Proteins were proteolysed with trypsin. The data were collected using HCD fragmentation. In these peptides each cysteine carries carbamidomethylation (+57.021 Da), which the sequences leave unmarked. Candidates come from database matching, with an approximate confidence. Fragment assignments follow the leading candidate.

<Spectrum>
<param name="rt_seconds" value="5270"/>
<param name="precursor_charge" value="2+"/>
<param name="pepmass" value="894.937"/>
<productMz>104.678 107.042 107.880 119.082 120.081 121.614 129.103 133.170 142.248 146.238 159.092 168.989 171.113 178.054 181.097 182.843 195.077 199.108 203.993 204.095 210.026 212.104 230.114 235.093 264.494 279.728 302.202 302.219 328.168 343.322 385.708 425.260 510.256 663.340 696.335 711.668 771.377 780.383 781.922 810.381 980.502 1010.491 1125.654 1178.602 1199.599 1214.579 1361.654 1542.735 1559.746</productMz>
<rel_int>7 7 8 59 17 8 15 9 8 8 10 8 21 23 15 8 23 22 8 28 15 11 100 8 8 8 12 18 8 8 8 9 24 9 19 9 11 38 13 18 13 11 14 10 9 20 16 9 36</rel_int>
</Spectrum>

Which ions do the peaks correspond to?
235.093 is y2 +SE, 510.256 is y4 +KF, 696.335 is y5 +W, 810.381 is y6 +N, 1010.491 is y8 +TV, 1214.579 is y10 +GF, 1361.654 is y11 +F, 1559.746 is y13 +PT, 780.383 is y13^2+, 230.114 is b2 +TQ, 1542.735 is y13-NH3, 771.377 is y13-H2O^2+, 212.104 is b2-H2O, 171.113 is int(PT-CO), 181.097 is int(PT-H2O), 199.108 is int(PT), 120.081 is imm F, 159.092 is imm W

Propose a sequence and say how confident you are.
#1 TQPTFGFTVNWKFSE (99%)

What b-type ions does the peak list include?
b2.

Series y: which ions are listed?
y2, y4, y5, y6, y8, y10, y11 and y13.

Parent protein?
Avidin (AVD, P02701, Gallus gallus), residues 84 to 98.

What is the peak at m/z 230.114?
You are looking at b2 at m/z 230.114, which corresponds to the first 2 residues (TQ), charge 1+.